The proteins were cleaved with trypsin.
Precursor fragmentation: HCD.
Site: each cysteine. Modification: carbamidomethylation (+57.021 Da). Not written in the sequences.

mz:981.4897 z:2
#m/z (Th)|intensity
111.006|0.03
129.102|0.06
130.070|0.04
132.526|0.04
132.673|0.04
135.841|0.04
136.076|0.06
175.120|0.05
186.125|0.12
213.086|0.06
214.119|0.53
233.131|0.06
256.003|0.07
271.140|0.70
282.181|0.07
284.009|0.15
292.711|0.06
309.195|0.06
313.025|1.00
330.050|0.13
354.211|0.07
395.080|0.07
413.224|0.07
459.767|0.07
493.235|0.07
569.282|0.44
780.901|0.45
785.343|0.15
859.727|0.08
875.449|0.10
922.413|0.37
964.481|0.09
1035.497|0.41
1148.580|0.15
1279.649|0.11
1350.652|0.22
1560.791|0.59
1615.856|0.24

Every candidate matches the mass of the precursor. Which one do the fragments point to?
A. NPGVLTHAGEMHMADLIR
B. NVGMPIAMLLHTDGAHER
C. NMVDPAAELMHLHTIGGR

Best fit: B
Matched b and y ions stand at 1 for A, 11 for B and 1 for C.

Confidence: 99%
Labelled peaks: 175.120 -> y1, 186.125 -> a2, 214.119 -> b2, 271.140 -> b3, 282.181 -> PIA internal, 413.224 -> MPIA internal, 569.282 -> y5, 780.901 -> y14²⁺, 785.343 -> y7, 922.413 -> y8, 1035.497 -> y9, 1148.580 -> y10, 1350.652 -> y12, 1560.791 -> y14